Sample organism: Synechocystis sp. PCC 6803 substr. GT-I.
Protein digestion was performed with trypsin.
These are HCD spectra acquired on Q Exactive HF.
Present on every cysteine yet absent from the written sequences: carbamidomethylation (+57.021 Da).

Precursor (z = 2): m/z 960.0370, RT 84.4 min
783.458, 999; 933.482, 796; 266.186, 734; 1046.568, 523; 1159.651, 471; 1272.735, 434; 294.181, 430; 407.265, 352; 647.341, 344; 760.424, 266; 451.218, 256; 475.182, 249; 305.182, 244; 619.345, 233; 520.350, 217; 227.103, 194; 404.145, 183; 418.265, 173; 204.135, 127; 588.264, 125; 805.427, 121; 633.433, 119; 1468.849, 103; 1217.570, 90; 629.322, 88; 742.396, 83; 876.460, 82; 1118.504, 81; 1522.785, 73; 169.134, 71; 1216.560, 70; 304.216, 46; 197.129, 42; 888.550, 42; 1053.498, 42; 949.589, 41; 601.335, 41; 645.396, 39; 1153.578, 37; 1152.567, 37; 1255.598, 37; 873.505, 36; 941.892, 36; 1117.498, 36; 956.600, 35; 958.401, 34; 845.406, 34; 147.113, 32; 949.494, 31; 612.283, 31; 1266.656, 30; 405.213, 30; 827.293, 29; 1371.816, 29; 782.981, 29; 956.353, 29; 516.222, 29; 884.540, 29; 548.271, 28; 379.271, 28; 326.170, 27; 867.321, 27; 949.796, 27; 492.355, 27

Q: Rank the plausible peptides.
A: [-17.0265]-QLEPPVLLIGACNILTGK 0.99

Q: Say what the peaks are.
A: 783.46 [y15^2+]; 933.48 [y9]; 1046.57 [y10]; 1159.65 [y11]; 1272.74 [y12]; 294.18 [int. PPV]; 407.27 [int. PPVL]; 647.34 [b6]; 760.42 [b7]; 451.22 [b4]; 305.18 [y3]; 619.35 [a6]; 520.35 [int. PPVLL]; 227.10 [int. EP]; 418.27 [y4]; 204.14 [y2]; 805.43 [y7]; 633.43 [int. PPVLLI]; 1468.85 [y14]; 876.46 [y8]; 197.13 [a2]; 645.40 [y6]; 873.51 [b8]; 147.11 [y1]; 1371.82 [y13]; 548.27 [b5]; 326.17 [a3]